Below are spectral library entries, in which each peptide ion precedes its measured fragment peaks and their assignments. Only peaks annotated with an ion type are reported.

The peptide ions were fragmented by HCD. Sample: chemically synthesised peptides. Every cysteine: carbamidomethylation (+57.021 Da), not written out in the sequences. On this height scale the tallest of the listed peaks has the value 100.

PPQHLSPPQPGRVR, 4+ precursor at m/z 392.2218
- 906.524;4 "y8"
- 809.473;19 "y7"
- 792.447;13 "y7-NH3"
- 712.419;6 "y6"
- 686.384;7 "y12^2"
- 660.347;8 "b6"
- 642.334;5 "b6-H2O"
- 622.353;33 "y11^2"
- 584.362;41 "y5"
- 567.336;26 "y5-NH3"
- 563.294;10 "int(PQHLS)"
- 553.825;36 "y10^2"
- 544.820;4 "y10-H2O^2"
- 497.283;75 "y9^2"
- 490.279;7 "y13^3"
- 488.276;5 "y9-H2O^2"
- 460.229;72 "b4"
- 453.767;100 "y8^2"
- 445.254;21 "y8-NH3^2"
- 432.236;20 "a4"
- 415.238;15 "y11^3"
- 405.240;84 "y7^2"
- 396.729;6 "y7-NH3^2"
- 387.721;5 "parent-H2O^4"
- 379.206;6 "b7^2"
- 363.177;12 "int(PQH)"
- 356.716;7 "y6^2"
- 348.202;8 "y6-NH3^2"
- 338.183;6 "int(HLS)"
- 330.678;14 "b6^2"
- 323.171;14 "b3"
- 321.671;7 "b6-H2O^2"
- 305.160;5 "b3-H2O"
- 302.847;12 "y8^3"
- 292.684;10 "y5^2"
- 287.161;6 "b5^2"
- 251.150;12 "int(HL)"
- 230.619;12 "b4^2"
- 226.118;27 "int(PQ)"
- 223.155;8 "int(HL-CO)"
- 198.124;10 "int(PQ-CO)"
- 185.092;6 "int(SP)"
- 175.119;15 "y1"
- 157.096;8 "int(SP-CO)"
- 110.071;31 "immonium H"
Est. probability: 0.99

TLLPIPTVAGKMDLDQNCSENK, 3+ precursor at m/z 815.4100
- 1609.697;2 "y14"
- 1538.648;3 "y13"
- 1353.545;3 "y11"
- 1222.495;3 "y10"
- 1115.544;17 "y20^2"
- 1107.483;2 "y9"
- 1107.042;1 "y20-NH3^2"
- 1059.003;100 "y19^2"
- 1050.496;4 "y19-NH3^2"
- 1050.003;2 "y19-H2O^2"
- 1010.472;6 "y18^2"
- 994.390;2 "y8"
- 953.935;97 "y17^2"
- 945.425;5 "y17-NH3^2"
- 944.927;3 "y17-H2O^2"
- 905.405;4 "y16^2"
- 879.367;4 "y7"
- 854.884;5 "y15^2"
- 809.400;2 "parent-H2O^3"
- 805.351;4 "y14^2"
- 769.834;2 "y13^2"
- 751.306;2 "y6"
- 744.032;19 "y20^3"
- 706.671;5 "y19^3 13C"
- 706.337;3 "y19^3"
- 637.261;1 "y5"
- 579.351;1 "int(PIPTVA)"
- 554.331;1 "int(PTVAGK)"
- 538.361;2 "b5"
- 508.312;1 "int(PIPTV)"
- 477.230;1 "y4"
- 425.275;3 "b4"
- 407.266;1 "b4-H2O"
- 369.213;2 "int(PTVA)"
- 328.223;15 "b3"
- 324.227;4 "int(LLP)"
- 312.192;1 "int(IPT)"
- 298.176;1 "int(PTV)"
- 280.166;1 "int(PTV-H2O)"
- 261.155;3 "y2"
- 215.139;58 "b2"
- 211.144;11 "int(LP)"
- 199.107;1 "int(PT)"
- 187.144;32 "a2"
- 183.149;14 "int(LP-CO)"
- 129.102;2 "y1-H2O"
Est. probability: 0.99